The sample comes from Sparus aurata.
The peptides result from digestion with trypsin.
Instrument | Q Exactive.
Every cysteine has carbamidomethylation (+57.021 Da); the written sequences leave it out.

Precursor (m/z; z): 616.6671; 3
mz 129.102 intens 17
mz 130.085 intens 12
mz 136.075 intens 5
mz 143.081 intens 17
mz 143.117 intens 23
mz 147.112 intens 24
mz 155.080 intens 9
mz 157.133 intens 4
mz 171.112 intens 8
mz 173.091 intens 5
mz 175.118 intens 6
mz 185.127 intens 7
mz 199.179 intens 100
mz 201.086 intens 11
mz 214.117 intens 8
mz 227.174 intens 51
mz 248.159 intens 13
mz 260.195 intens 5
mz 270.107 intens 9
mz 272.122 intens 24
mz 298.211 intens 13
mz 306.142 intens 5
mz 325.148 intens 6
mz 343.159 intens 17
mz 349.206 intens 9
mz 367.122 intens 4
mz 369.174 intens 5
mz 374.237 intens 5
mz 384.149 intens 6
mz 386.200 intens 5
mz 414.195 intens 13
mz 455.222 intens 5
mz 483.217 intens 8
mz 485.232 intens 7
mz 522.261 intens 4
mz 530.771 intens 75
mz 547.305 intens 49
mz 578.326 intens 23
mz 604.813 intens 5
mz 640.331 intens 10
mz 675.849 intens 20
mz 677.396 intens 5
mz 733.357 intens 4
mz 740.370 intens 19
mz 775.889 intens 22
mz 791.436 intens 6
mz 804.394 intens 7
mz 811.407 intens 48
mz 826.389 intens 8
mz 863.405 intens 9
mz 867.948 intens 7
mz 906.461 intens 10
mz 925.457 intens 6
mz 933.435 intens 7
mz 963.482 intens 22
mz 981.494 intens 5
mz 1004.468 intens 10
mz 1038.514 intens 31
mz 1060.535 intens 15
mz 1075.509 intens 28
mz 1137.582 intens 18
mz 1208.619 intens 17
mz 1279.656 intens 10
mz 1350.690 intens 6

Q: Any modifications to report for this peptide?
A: Modifications to report: none.

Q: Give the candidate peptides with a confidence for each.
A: LLAAEAAAVGYRDPTTTK - 99%

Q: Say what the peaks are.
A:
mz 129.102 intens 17 y1-H2O
mz 130.085 intens 12 y1-NH3
mz 136.075 intens 5 imm. Y
mz 143.081 intens 17 int AA
mz 143.117 intens 23 int AV-CO
mz 147.112 intens 24 y1
mz 155.080 intens 9 none
mz 157.133 intens 4 int LA-CO
mz 171.112 intens 8 int AV
mz 173.091 intens 5 int AE-CO
mz 175.118 intens 6 none
mz 185.127 intens 7 int LA
mz 199.179 intens 100 a2
mz 201.086 intens 11 int AE
mz 214.117 intens 8 int AAA
mz 227.174 intens 51 b2
mz 248.159 intens 13 y2
mz 260.195 intens 5 none
mz 270.107 intens 9 none
mz 272.122 intens 24 int AAE
mz 298.211 intens 13 b3
mz 306.142 intens 5 none
mz 325.148 intens 6 none
mz 343.159 intens 17 int AAEA
mz 349.206 intens 9 y3
mz 367.122 intens 4 none
mz 369.174 intens 5 none
mz 374.237 intens 5 none
mz 384.149 intens 6 none
mz 386.200 intens 5 none
mz 414.195 intens 13 none
mz 455.222 intens 5 none
mz 483.217 intens 8 none
mz 485.232 intens 7 none
mz 522.261 intens 4 none
mz 530.771 intens 75 none
mz 547.305 intens 49 y5
mz 578.326 intens 23 none
mz 604.813 intens 5 y11(2+)
mz 640.331 intens 10 y12(2+)
mz 675.849 intens 20 y13(2+)
mz 677.396 intens 5 none
mz 733.357 intens 4 none
mz 740.370 intens 19 y14(2+)
mz 775.889 intens 22 y15(2+)
mz 791.436 intens 6 none
mz 804.394 intens 7 none
mz 811.407 intens 48 y16(2+)
mz 826.389 intens 8 none
mz 863.405 intens 9 none
mz 867.948 intens 7 y17(2+)
mz 906.461 intens 10 none
mz 925.457 intens 6 none
mz 933.435 intens 7 none
mz 963.482 intens 22 y8-H2O
mz 981.494 intens 5 y8
mz 1004.468 intens 10 none
mz 1038.514 intens 31 y9
mz 1060.535 intens 15 none
mz 1075.509 intens 28 none
mz 1137.582 intens 18 y10
mz 1208.619 intens 17 y11
mz 1279.656 intens 10 y12
mz 1350.690 intens 6 y13

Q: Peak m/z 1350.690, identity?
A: For m/z 1350.690, the assignment is y13: the last 13 residues (AAAVGYRDPTTTK), charge 1+.

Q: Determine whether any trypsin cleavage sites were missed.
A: 1 left uncut: after R12.